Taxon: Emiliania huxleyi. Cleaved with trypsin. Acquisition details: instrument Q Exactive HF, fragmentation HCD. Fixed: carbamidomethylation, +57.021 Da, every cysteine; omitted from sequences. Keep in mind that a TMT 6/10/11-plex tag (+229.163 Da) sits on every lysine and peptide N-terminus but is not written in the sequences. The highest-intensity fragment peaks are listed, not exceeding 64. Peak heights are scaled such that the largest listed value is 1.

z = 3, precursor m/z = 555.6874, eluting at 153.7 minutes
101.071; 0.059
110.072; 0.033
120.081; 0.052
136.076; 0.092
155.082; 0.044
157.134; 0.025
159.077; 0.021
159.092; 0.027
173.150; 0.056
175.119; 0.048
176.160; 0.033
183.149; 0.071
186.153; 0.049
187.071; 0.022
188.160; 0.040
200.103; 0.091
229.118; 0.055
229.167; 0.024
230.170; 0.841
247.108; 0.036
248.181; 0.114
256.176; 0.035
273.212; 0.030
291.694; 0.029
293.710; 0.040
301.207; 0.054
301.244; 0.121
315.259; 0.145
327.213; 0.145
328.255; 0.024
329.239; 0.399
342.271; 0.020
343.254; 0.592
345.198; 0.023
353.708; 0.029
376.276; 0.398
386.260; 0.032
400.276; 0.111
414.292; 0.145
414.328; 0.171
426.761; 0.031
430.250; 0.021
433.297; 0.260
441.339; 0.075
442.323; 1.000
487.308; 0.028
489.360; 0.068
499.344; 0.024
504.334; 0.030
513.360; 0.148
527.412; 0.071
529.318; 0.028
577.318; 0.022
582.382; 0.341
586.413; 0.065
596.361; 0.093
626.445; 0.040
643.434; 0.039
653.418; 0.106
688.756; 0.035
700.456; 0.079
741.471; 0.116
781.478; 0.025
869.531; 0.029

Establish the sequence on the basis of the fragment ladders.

Precursor m/z 555.6874 at 3+ works out to 1664.040 Da neutral mass.

y series read C-terminus first; origin at water plus a proton (19.018):
y1 376.276: +357.258 = K(+229.16)
y2 489.360: +113.084 = L/I
y3 586.413: +97.053 = P
y4 643.434: +57.021 = G
y5 700.456: +57.022 = G
Beyond the last y ion, up to the whole peptide (MH+): 964.59 = residues left unassigned

b ions in order from the N-terminus, measured from a proton (1.007):
b1 343.254: +342.247 = L/I with the terminal +229.16
b2 414.292: +71.038 = A
b4 582.382: +168.090 = a gap (could be A + P, in either order)
b5 653.418: +71.036 = A
b6 781.478: +128.060 = Q

Between the cleavages of b 781.478 and y 700.456, by the precursor mass: 184.12 = a gap (could be A + L/I, in either order)

From these steps alone: LA<gap 168.090>AQ<gap 184.12>GGPLK. Each L may be isoleucine.

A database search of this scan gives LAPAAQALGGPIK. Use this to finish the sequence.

Gap 168.090 -> PA (168.090)
Gap 184.12 -> AL (184.121)
The peptide's calculated mass is 1664.039 Da.

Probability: 0.99
Peak assignments:
- immonium Q, 101.071
- intact tag, 230.170
- y3²⁺, 293.710
- a1, 315.259
- b1, 343.254
- y1, 376.276
- b2, 414.292
- y2, 489.360
- b4, 582.382
- y3, 586.413
- y4, 643.434
- b5, 653.418
- y5, 700.456
- b6, 781.478
Further peaks fit a co-eluting peptide: VAILDAGAQYGK (3+, m/z 555.33): b2 400.276, y2 433.297, b3 513.360, y3 596.361, b4 626.445, b5 741.471, b7 869.531